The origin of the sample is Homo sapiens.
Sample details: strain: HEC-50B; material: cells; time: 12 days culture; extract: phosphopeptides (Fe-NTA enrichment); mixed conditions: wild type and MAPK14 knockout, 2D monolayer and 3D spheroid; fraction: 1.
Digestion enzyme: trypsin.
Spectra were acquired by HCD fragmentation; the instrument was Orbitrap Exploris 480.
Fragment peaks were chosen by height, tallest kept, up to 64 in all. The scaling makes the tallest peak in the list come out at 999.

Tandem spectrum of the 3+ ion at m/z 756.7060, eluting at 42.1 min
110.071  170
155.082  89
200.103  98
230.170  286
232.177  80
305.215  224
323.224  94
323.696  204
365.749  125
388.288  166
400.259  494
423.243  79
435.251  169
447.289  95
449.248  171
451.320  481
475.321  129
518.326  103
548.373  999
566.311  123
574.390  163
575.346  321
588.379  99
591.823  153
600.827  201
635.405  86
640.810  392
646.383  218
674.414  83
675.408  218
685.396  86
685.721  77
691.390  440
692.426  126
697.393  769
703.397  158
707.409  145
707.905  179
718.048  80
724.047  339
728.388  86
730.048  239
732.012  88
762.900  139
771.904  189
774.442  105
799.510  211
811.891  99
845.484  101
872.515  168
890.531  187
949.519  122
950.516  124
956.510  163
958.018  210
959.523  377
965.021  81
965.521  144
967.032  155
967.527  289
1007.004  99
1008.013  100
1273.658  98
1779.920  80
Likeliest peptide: [TMTpro]-GIVRS[Phospho]PC[Carbamidomethyl]GS[Phospho]PTGSPK[TMTpro] (almost certain)
Modified residues: a TMTpro tag on the N-terminus, phosphorylation on S5, carbamidomethylation on C7, phosphorylation on S9 and a TMTpro tag on K15
Formula: C78[13C]14H158N22[15N]4O33P2S
Error: -3.1 ppm
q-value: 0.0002
Species: Homo sapiens
Peak assignments: cleaved tag 305.22 | b4 2+ 365.75 | b5-H3PO4 2+ 400.26 | b5 2+ 449.25 | y1 451.32 | b2 475.32 | y2 548.37 | b3 574.39 | y3 635.41 | b9-H3PO4 2+ 640.81 | y4-H2O 674.41 | y4 692.43 | prec-H3PO4 3+ 724.05 | b5-H3PO4 799.51 | b13-H3PO4 2+ 811.89 | y6-H2O 872.52 | y6 890.53 | y10-H3PO4 1273.66